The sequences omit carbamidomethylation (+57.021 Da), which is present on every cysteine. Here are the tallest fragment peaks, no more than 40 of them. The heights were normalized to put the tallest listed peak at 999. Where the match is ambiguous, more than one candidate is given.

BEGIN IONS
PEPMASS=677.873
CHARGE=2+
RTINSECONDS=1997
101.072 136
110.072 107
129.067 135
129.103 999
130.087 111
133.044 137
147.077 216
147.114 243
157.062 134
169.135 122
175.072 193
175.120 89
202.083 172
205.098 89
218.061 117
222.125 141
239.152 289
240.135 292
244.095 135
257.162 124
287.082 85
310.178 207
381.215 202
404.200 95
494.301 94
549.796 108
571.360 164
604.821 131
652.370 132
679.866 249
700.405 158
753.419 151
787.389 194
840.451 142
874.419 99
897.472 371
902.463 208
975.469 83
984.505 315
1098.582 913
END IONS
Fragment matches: 175.120 (y1+), 571.360 (y5+), 700.405 (y6+), 902.463 (y8+), 1098.582 (y10+), 549.796 (y10++), 257.162 (b2+), 984.505 (y9-NH3+), 604.821 (y11-H2O++), 239.152 (b2-H2O+), 240.135 (b2-NH3+), 101.072 (immonium Q)
Assignment: KQPVSDEPVTVR
Confidence in the match: good
Modified residues: none | Monoisotopic mass: 1353.7252 Da | Share of listed intensity explained: 36% | Bonds covered: 5 of 11 | From protein: 26S proteasome regulatory subunit RPN2 (RPN2, Q5A3L0) | Location: 856-867 | Protein's organism: Candida albicans | Precursor neutral mass: 1353.731 Da | Order not fixed by the main ion series: K1-Q2, P3-V4, S5-D6, P8-V11

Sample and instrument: Organism: Candida albicans. Experimental condition: material: isolated mitochondria; extract: FASP trypsin digest. enzyme=trypsin. The measurements used LTQ Orbitrap Elite as the mass spectrometer and HCD for fragmentation.